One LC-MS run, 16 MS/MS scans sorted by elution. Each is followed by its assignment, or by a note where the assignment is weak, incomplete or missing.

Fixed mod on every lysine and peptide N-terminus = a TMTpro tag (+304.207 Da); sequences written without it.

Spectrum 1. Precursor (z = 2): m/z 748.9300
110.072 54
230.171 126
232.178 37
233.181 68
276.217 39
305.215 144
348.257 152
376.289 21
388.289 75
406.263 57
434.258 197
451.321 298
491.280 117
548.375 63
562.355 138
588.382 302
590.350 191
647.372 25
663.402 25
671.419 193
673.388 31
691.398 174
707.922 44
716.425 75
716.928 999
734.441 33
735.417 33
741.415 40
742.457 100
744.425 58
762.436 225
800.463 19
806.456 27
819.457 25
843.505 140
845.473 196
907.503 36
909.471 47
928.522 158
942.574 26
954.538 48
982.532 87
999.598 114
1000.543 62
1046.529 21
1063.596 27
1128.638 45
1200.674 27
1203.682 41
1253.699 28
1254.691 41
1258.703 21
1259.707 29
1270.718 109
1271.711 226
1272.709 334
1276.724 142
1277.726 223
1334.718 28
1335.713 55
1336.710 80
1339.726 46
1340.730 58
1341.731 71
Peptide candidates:
#1 EGVTAM(ox)HK (99%)
Mods: oxidation on M6 | Calculated monoisotopic mass: 1495.8314 Da | Cleavages seen: 7 of 7 | Protein: ATPase family AAA domain-containing protein 3A (Atad3a, Q925I1)
Peak identities: prec-CH4SO++ at 716.93, y2 at 588.38, y1 at 451.32, b5 at 762.44, b1 at 434.26, b6-CH4SO at 845.47, y3-CH4SO at 671.42, b3 at 590.35, b4 at 691.40, tag ion at 305.22, y5-CH4SO at 843.51, a3 at 562.36, b2 at 491.28, y7-CH4SO at 999.60, y4-CH4SO at 742.46, b7-CH4SO at 982.53, b5-H2O at 744.43, a1 at 406.26, Imm-H at 110.07, b6 at 909.47, y5 at 907.50, a5 at 734.44, y3 at 735.42, b4-H2O at 673.39, y7 at 1063.60, y4 at 806.46, y6-CH4SO at 942.57, a4 at 663.40, b7 at 1046.53

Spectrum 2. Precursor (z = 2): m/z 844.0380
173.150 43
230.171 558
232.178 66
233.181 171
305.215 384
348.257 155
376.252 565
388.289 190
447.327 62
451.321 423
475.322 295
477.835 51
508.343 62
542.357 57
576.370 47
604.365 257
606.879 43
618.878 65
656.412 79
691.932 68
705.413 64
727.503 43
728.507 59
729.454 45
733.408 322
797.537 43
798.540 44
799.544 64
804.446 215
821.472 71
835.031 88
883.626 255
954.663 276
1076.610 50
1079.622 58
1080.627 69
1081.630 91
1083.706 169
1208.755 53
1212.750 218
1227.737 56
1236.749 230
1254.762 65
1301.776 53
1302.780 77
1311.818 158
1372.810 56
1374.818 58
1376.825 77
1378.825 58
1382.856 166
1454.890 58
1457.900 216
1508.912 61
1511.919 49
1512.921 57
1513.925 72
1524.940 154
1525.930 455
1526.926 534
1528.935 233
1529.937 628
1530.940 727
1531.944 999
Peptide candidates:
#1 AVEEAKK (99%)
Mods: only the fixed ones | Calculated monoisotopic mass: 1686.0498 Da | Cleavages seen: 6 of 6 | Protein: Alpha-aminoadipic semialdehyde dehydrogenase (Aldh7a1, Q9DBF1)
Peak identities: b1 at 376.25, y1 at 451.32, tag ion at 305.22, b4 at 733.41, b2 at 475.32, y3 at 954.66, b3 at 604.37, y2 at 883.63, b6 at 1236.75, y5 at 1212.75, b5 at 804.45, y4 at 1083.71, y6 at 1311.82, a1 at 348.26, prec-H2O++ at 835.03, y6++ at 656.41, b6++ at 618.88, a4 at 705.41, a2 at 447.33, y4++ at 542.36, a6 at 1208.76, a3 at 576.37, y5++ at 606.88

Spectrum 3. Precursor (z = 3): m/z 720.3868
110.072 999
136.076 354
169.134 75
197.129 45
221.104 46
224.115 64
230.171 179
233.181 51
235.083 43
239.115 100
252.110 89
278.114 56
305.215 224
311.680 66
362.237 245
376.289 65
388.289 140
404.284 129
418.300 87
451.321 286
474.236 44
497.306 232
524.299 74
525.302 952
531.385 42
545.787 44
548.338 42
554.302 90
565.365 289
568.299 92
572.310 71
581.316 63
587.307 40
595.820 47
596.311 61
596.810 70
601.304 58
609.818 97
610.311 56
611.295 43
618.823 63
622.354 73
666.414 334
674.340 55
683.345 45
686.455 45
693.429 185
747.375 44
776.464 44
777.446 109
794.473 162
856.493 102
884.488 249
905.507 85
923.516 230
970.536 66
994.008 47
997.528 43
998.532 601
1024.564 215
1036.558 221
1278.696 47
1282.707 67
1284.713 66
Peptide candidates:
#1 GYPVYNHTEQTNK (99%)
Mods: only the fixed ones | Calculated monoisotopic mass: 2158.1304 Da | Cleavages seen: 11 of 12 | Protein: Glycine N-acyltransferase-like protein (Gm4952, Q5FW57)
Peak identities: Imm-H at 110.07, b2 at 525.30, b6 at 998.53, Imm-Y at 136.08, y3 at 666.41, y2 at 565.37, y1 at 451.32, b5 at 884.49, b1 at 362.24, a2 at 497.31, y5 at 923.52, tag ion at 305.22, y6 at 1024.56, y4 at 794.47, y4-NH3 at 777.45, a5 at 856.49, int(HT) at 239.12, b8-H2O++ at 609.82, b7++ at 568.30, int(NH) at 252.11, y5-H2O at 905.51, int(PV-CO) at 169.13, b3 at 622.35, y7-H2O++ at 572.31, a6 at 970.54, int(NH-CO) at 224.12, y7++ at 581.32, b8++ at 618.82, int(YN) at 278.11, b8-NH3++ at 610.31, b9-H2O++ at 674.34, int(HT-H2O) at 221.10, b9++ at 683.35, int(PV) at 197.13, y4-H2O at 776.46, b10++ at 747.38, int(PVYN) at 474.24, int(PVYNH) at 611.30, y2-NH3 at 548.34

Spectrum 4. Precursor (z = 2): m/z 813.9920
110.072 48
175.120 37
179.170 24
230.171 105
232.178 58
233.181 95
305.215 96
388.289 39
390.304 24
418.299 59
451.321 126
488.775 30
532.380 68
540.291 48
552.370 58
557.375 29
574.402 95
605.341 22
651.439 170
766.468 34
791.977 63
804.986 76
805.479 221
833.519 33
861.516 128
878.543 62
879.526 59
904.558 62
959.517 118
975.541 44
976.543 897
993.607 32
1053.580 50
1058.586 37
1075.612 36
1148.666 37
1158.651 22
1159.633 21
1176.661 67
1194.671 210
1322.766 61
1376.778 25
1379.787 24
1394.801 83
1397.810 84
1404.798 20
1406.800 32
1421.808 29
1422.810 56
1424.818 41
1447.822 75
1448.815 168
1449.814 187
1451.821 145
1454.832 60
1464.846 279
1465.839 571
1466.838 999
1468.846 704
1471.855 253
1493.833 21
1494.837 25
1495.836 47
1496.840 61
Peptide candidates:
#1 LRGTEDVTK (99%)
Mods: only the fixed ones | Calculated monoisotopic mass: 1625.9598 Da | Cleavages seen: 6 of 8 | Protein: Solute carrier family 2, facilitated glucose transporter member 2 (Slc2a2, P14246)
Peak identities: b6 at 976.54, prec-NH3++ at 805.48, y3 at 651.44, b5 at 861.52, y1 at 451.32, b6-NH3 at 959.52, tag ion at 305.22, b2 at 574.40, prec-H2O++ at 804.99, b8 at 1176.66, b1 at 418.30, y2 at 552.37, y7 at 1053.58, b7-NH3 at 1058.59, a8 at 1148.67, b7 at 1075.61, y4 at 766.47, a5 at 833.52, b6++ at 488.78, b2-NH3 at 557.38, a1 at 390.30, y8++ at 605.34, b8-H2O at 1158.65, b8-NH3 at 1159.63

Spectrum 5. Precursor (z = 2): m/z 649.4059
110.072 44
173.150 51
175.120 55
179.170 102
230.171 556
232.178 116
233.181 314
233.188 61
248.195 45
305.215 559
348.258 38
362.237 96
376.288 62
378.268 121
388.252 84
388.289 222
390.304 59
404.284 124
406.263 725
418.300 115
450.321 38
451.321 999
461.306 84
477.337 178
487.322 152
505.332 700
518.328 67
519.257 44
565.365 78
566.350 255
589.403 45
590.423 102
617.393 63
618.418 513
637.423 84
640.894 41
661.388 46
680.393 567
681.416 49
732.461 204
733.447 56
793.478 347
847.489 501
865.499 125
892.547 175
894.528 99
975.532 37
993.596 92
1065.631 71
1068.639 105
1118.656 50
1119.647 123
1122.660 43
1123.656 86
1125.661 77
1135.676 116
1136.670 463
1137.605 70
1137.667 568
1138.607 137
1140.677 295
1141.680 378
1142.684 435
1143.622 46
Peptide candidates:
#1 VGGVTEK (85%)
#2 something else (15%)
Mods: only the fixed ones | Calculated monoisotopic mass: 1296.7898 Da | Cleavages seen: 5 of 6 | Protein: E2F-associated phosphoprotein (Eapp, Q5BU09)
Peak identities: y1 at 451.32, tag ion at 305.22, b6 at 847.49, b1 at 404.28, y6 at 894.53, b2 at 461.31, b3 at 518.33, b4 at 617.39, a1 at 376.29, y3 at 681.42, a4 at 589.40, prec-NH3++ at 640.89

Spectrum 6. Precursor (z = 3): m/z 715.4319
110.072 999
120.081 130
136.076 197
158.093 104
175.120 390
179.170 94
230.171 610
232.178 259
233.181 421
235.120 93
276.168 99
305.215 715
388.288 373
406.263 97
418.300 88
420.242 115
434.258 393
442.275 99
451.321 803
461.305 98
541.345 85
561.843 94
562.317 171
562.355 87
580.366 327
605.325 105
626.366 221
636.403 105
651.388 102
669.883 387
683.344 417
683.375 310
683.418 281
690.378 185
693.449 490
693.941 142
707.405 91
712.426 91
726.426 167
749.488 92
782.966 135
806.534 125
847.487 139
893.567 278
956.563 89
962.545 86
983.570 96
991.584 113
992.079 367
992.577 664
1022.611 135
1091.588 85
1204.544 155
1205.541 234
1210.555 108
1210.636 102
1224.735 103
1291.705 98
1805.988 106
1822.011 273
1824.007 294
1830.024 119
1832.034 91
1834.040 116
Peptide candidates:
#1 EQQKESILEK (99%)
Mods: only the fixed ones | Calculated monoisotopic mass: 2143.2670 Da | Cleavages seen: 9 of 9 | Protein: Pre-mRNA-splicing factor SLU7 (Slu7, Q8BHJ9)
Peak identities: y1 at 451.32, tag ion at 305.22, y3 at 693.45, b1 at 434.26, b6++ at 669.88, y2 at 580.37, y5 at 893.57, b5++ at 626.37, b3 at 690.38, b2 at 562.32, b7++ at 726.43, b9++ at 847.49, b8++ at 782.97, y6 at 1022.61, y4 at 806.53, a1 at 406.26, b4++ at 561.84, y2-H2O at 562.36

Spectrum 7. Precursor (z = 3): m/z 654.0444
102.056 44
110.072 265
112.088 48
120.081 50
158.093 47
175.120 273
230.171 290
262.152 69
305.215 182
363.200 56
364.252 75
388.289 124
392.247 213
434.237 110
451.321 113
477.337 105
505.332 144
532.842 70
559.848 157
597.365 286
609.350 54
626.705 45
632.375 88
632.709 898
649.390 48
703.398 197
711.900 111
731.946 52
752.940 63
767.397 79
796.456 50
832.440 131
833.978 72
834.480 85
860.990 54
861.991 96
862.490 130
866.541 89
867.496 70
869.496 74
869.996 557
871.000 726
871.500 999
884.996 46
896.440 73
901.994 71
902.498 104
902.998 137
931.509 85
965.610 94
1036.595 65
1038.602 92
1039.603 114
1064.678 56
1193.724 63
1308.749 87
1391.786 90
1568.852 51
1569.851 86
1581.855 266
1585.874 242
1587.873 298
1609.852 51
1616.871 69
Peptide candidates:
#1 SLM(ox)DEVVKATSR (99%)
Mods: oxidation on M3 | Calculated monoisotopic mass: 1959.0956 Da | Cleavages seen: 11 of 11 | Protein: Phosphoglycerate kinase 1 (Pgk1, P09411)
Peak identities: prec-CH4SO+++ at 632.71, y8++ at 597.37, y1 at 175.12, b1 at 392.25, b4-CH4SO at 703.40, tag ion at 305.22, b2 at 505.33, b5-CH4SO at 832.44, y4 at 434.24, a2 at 477.34, y6 at 965.61, y10-CH4SO at 1391.79, y5 at 866.54, y9 at 1308.75, b6-CH4SO at 931.51, b4 at 767.40, a1 at 364.25, b5 at 896.44, y7++ at 532.84, y2 at 262.15, y8 at 1193.72, y7 at 1064.68, y3 at 363.20, Imm-R-NH3 at 112.09, y1-NH3 at 158.09, b11-NH3++ at 885.00, Imm-E at 102.06

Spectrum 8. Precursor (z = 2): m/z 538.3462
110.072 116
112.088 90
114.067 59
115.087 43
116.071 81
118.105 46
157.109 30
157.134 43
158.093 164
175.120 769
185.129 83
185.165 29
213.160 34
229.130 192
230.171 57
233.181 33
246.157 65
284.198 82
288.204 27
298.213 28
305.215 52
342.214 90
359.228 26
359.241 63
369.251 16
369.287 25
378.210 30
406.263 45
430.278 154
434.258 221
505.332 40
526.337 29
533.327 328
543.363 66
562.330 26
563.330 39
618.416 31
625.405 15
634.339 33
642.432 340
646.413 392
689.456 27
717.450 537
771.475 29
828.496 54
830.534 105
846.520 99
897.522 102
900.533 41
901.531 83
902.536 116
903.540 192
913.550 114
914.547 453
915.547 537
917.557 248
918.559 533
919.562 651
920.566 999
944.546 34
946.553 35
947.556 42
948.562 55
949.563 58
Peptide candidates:
#1 EVLALAR (99%)
Mods: only the fixed ones | Calculated monoisotopic mass: 1074.6722 Da | Cleavages seen: 6 of 6
Peak identities: y1 at 175.12, b4 at 717.45, b3 at 646.41, y6 at 642.43, b2 at 533.33, b1 at 434.26, y2-NH3 at 229.13, y1-NH3 at 158.09, y4 at 430.28, b5 at 830.53, y3-NH3 at 342.21, Imm-R-NH3 at 112.09, int(VLA) at 284.20, y5 at 543.36, y2 at 246.16, y3 at 359.24, tag ion at 305.22, a1 at 406.26, a2 at 505.33, a3 at 618.42, y1-H2O at 157.11, y5-NH3 at 526.34, int(LAL) at 298.21, a4 at 689.46, int(LALA) at 369.25, y6-NH3 at 625.41

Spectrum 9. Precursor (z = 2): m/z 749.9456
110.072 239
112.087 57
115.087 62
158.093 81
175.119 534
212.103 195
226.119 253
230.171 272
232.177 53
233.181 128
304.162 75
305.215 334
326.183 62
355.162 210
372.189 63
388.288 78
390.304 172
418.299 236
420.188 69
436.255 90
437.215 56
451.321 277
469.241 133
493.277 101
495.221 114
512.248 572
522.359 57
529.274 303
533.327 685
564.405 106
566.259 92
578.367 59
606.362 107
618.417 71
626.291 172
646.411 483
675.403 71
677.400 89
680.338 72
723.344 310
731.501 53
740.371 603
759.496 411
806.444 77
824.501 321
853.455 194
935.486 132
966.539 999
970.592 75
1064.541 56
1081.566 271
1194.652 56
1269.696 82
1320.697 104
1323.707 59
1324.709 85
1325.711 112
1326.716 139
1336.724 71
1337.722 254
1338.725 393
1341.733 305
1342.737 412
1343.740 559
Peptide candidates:
#1 MGLAEEIK (90%)
Mods: only the fixed ones | Calculated monoisotopic mass: 1497.8722 Da | Cleavages seen: 7 of 7 | Protein: Acetyl-CoA carboxylase 2 (Acacb, E9Q4Z2)
Peak identities: tag ion at 305.22, y1 at 451.32, b6 at 935.49, b3 at 606.36, y2 at 564.41, b2 at 493.28, b1 at 436.26, b4 at 677.40, b5 at 806.44, a3 at 578.37

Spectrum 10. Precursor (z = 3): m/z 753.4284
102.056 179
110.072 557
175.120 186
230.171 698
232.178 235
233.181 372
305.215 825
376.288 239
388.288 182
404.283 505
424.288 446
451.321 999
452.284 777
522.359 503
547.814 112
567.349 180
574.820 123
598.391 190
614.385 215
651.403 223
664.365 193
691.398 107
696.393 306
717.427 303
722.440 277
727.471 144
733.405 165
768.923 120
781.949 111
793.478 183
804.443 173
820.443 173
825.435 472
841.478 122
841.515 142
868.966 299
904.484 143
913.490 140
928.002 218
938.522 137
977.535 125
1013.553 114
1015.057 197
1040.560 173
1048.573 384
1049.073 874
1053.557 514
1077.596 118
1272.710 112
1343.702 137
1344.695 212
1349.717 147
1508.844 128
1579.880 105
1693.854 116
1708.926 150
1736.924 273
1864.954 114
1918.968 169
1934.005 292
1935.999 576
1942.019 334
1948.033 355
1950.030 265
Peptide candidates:
#1 VYEELRATGAAAAEAK (99%)
Mods: only the fixed ones | Calculated monoisotopic mass: 2257.2563 Da | Cleavages seen: 11 of 15 | Protein: ATP-binding cassette sub-family F member 1 (Abcf1, Q6P542)
Peak identities: y1 at 451.32, tag ion at 305.22, b1 at 404.28, y2 at 522.36, b4 at 825.44, b3 at 696.39, y12++ at 717.43, b14++ at 868.97, y4 at 722.44, b14 at 1736.92, a1 at 376.29, y3 at 651.40, y15++ at 928.00, y5 at 793.48, b2 at 567.35, Imm-E at 102.06, b13++ at 804.44, b11++ at 733.41, a14 at 1708.93, b15++ at 904.48, b5 at 938.52, b7-NH3++ at 574.82, b12++ at 768.92, b6-NH3 at 1077.60, b6++ at 547.81, y13++ at 781.95

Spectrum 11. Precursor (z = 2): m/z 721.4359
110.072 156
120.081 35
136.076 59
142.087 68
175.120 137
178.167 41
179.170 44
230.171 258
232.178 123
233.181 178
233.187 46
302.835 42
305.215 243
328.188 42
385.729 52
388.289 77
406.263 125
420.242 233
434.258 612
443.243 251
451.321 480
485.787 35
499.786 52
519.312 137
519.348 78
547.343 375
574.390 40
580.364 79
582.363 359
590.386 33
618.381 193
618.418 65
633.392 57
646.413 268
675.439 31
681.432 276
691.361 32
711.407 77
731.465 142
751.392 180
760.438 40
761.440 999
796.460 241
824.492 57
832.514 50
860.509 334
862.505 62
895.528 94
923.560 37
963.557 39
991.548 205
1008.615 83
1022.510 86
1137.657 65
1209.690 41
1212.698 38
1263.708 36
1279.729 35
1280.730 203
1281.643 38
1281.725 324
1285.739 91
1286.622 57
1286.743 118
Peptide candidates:
#1 ELVDVMK (99%)
Mods: only the fixed ones | Calculated monoisotopic mass: 1440.8507 Da | Cleavages seen: 6 of 6 | Protein: Inositol 1,4,5-trisphosphate-gated calcium channel ITPR2 (Itpr2, Q9Z329)
Peak identities: b4 at 761.44, b1 at 434.26, y1 at 451.32, b2 at 547.34, y2 at 582.36, b5 at 860.51, y3 at 681.43, b3 at 646.41, tag ion at 305.22, y4 at 796.46, b6 at 991.55, a1 at 406.26, y5 at 895.53, y6 at 1008.62, a2 at 519.35, a3 at 618.42, a5 at 832.51, int(LVD) at 328.19, a6 at 963.56

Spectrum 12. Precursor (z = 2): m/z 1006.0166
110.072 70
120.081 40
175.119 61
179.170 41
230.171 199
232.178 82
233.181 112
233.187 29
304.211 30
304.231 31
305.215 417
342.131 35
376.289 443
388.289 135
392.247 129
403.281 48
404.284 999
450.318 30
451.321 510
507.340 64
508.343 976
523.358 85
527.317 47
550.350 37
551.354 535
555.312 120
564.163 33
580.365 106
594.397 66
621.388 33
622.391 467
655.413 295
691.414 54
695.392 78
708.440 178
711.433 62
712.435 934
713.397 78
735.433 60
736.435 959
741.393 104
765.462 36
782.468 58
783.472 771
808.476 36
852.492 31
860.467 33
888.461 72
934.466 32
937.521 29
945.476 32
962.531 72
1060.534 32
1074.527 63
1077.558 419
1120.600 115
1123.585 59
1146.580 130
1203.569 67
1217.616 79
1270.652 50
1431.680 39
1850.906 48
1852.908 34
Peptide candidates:
#1 SYWFGEEIDEK (90%)
Mods: only the fixed ones | Calculated monoisotopic mass: 2010.0232 Da | Cleavages seen: 10 of 10 | Protein: Phospholipid-transporting ATPase ABCA1 (Abca1, P41233)
Peak identities: y1 at 451.32, tag ion at 305.22, b1 at 392.25, b2 at 555.31, y2 at 580.37, b3 at 741.39, a3 at 713.40, y3 at 695.39, b4 at 888.46, b7 at 1203.57, b6 at 1074.53, y7 at 1123.59, y8 at 1270.65, a2 at 527.32, Imm-F at 120.08, b9 at 1431.68, y4 at 808.48, a4 at 860.47, b5 at 945.48, y5 at 937.52

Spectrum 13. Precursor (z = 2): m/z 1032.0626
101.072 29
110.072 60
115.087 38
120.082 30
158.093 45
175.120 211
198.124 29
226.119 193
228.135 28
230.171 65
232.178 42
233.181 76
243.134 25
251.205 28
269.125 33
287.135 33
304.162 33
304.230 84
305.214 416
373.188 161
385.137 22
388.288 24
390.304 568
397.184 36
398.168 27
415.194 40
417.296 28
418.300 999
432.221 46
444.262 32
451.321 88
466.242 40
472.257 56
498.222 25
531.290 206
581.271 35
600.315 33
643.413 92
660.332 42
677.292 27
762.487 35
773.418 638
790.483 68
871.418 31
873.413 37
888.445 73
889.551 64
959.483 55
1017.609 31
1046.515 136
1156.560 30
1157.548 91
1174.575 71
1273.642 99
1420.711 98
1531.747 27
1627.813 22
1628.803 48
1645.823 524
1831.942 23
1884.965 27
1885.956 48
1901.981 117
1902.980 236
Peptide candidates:
#1 LPQFVQSADLEVQER (99%)
Mods: only the fixed ones | Calculated monoisotopic mass: 2062.1020 Da | Cleavages seen: 13 of 14 | Protein: AP-3 complex subunit delta-1 (Ap3d1, O54774)
Peak identities: b1 at 418.30, y6 at 773.42, a1 at 390.30, y14 at 1645.82, tag ion at 305.21, y1 at 175.12, y4 at 531.29, int(PQ) at 226.12, int(PQF) at 373.19, y9 at 1046.52, y11 at 1273.64, y12 at 1420.71, b3 at 643.41, y10-NH3 at 1157.55, y7 at 888.45, y10 at 1174.58, b4 at 790.48, b5 at 889.55, int(PQFV) at 472.26, y8 at 959.48, y14-NH3 at 1628.80, y3 at 432.22, y1-NH3 at 158.09, y5 at 660.33, y3-NH3 at 415.19, a4 at 762.49, y2 at 304.16, int(PQFVQ) at 600.32, y2-NH3 at 287.14, b6 at 1017.61, y7-NH3 at 871.42, Imm-F at 120.08, y10-H2O at 1156.56, int(PQ-CO) at 198.12, Imm-Q at 101.07, int(VQ) at 228.14, y13-NH3 at 1531.75, int(LE) at 243.13, y14-H2O at 1627.81

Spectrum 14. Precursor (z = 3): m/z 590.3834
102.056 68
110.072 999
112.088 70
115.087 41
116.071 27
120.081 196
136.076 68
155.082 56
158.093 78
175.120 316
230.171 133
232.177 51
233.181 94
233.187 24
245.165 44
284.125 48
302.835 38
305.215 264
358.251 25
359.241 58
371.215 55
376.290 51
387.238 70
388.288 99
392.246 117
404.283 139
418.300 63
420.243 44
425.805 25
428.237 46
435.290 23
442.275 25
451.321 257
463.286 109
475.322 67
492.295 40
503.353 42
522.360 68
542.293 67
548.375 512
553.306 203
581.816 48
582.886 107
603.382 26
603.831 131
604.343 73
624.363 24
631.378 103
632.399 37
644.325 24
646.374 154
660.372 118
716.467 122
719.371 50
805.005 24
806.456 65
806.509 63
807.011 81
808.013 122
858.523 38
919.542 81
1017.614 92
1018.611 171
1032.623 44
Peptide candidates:
#1 KIISNLFLGR (90%)
Mods: only the fixed ones | Calculated monoisotopic mass: 1768.1220 Da | Cleavages seen: 6 of 9 | Protein: Unconventional myosin-XVIIIa (Myo18a, Q9JMH9)
Peak identities: y1 at 175.12, tag ion at 305.22, Imm-F at 120.08, b5++ at 582.89, y8 at 919.54, y1-NH3 at 158.09, Imm-R-NH3 at 112.09, y7 at 806.46, y9 at 1032.62, y4 at 492.30, b2++ at 425.81

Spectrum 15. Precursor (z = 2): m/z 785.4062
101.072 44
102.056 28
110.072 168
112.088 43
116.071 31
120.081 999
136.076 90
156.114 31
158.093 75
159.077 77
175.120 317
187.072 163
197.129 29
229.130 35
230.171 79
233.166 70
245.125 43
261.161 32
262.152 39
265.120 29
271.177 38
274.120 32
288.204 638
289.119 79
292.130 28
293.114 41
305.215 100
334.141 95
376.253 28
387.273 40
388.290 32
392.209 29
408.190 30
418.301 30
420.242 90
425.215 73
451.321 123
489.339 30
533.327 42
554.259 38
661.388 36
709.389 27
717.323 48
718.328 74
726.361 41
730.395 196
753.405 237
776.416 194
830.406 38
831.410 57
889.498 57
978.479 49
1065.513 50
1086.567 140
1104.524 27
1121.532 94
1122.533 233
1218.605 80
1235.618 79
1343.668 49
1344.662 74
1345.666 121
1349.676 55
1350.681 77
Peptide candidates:
#1 DLQDLM(ox)MDLR (55%)
#2 DLQDLMM(ox)DLR (45%)
Too few site-determining ions to place the modification firmly.
Protein: Mitochondrial potassium channel (Ccdc51, Q3URS9)
Peak identities (first sequence): y2 at 288.20, y1 at 175.12, prec-CH4SO++ at 753.41, y6-CH4SO at 730.40, b4 at 776.42, y9-CH4SO at 1086.57, tag ion at 305.22, b1 at 420.24, b8-CH4SO at 1218.61, y1-NH3 at 158.09, b5 at 889.50, Imm-Q at 101.07, Imm-R-NH3 at 112.09, b2 at 533.33, y2-NH3 at 271.18, b3 at 661.39

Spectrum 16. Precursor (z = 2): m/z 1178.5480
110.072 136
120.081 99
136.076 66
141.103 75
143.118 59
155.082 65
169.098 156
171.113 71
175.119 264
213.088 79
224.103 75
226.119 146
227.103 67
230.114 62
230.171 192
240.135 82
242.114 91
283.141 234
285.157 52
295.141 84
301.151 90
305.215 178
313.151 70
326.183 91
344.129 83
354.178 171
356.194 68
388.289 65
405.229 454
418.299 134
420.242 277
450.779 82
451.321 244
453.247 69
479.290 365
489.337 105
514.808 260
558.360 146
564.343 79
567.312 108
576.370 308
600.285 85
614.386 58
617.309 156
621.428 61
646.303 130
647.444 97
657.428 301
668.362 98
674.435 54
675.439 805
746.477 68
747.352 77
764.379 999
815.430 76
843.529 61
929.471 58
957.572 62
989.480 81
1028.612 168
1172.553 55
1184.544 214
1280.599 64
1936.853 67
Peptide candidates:
#1 DFTFNQDSFADFPDMVR (90%)
Mods: only the fixed ones | Calculated monoisotopic mass: 2355.0802 Da | Cleavages seen: 10 of 16 | Protein: Lysosomal alpha-glucosidase (Gaa, P70699)
Peak identities: y6 at 764.38, y3 at 405.23, b1 at 420.24, y1 at 175.12, y10 at 1184.54, tag ion at 305.22, y5 at 617.31, b2 at 567.31, Imm-F at 120.08, b3 at 668.36, y5-NH3 at 600.29, int(PDM) at 344.13, y6-NH3 at 747.35, b4 at 815.43, y16 at 1936.85, b5 at 929.47, b7 at 1172.55

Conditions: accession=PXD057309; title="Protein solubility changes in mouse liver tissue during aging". The material is from Mus musculus. Liver fractions run on short gels, in-gel trypsin digestion, TMT 18-plex labelling, pooled, basic pH reverse-phase offline fractionation, nano C18 acidic LC-MS/MS (90 min) in data-dependent HCD mode. Experimental condition: run type: fraction series; material: liver; fraction: 40. The proteins were cleaved with trypsin. Recorded with HCD fragmentation (instrument: Orbitrap Exploris 480).